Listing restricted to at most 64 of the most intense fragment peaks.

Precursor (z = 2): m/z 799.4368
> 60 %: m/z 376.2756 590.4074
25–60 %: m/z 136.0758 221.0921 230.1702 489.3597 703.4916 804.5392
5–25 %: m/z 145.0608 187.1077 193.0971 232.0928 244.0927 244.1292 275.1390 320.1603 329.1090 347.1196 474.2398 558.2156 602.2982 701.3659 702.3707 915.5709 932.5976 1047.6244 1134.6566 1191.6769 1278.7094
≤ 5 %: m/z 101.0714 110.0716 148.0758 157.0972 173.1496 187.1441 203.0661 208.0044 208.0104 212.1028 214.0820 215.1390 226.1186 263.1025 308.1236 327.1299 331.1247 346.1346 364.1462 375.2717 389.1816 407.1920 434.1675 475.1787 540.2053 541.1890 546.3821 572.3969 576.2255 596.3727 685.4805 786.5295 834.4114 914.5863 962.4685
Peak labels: 376.28 y1 +K(+229.16), 489.36 y2 +I, 590.41 y3 +T, 703.49 y4 +L, 804.54 y5 +T, 932.60 y6 +Q, 1047.62 y7 +D, 1134.66 y8 +S, 1191.68 y9 +G, 1278.71 y10 +S, 221.09 b2 +YG, 320.16 b3 +V, 407.19 b4 +S, 572.40 y3-H2O, 685.48 y4-H2O, 786.53 y5-H2O, 914.59 y6-H2O, 915.57 y6-NH3, 389.18 b4-H2O, 193.10 a2, 145.06 SG internal, 157.10 GV internal, 187.11 VS internal, 187.14 TL-CO internal, 203.07 SD internal, 214.08 SGS-H2O internal, 215.14 TL internal, 226.12 GVS-H2O internal, 232.09 SGS internal, 244.09 DQ internal, 244.13 GVS internal, 331.12 SDQ internal, 347.12 SGSD internal, 101.07 immonium Q, 136.08 immonium Y, 230.17 intact tag
Proposed peptide: YGVSGSDQTLTIK(+229.16) (0.99)
Elemental formula: C67[13C]4H117N16[15N]O24
Precursor error: +1.8 ppm
Protein match: Titin (Ttn, A2ASS6)
Location: 34874-34886
Species: Mus musculus
Observed mass: 1596.859 Da

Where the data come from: The sample comes from Mus musculus. Conditions of this sample: material: heart; mixed conditions: sexes and strains or genotypes in one TMT set; fraction: 3. The sample was digested using trypsin. The spectra come from Q Exactive HF, and fragmentation was by HCD.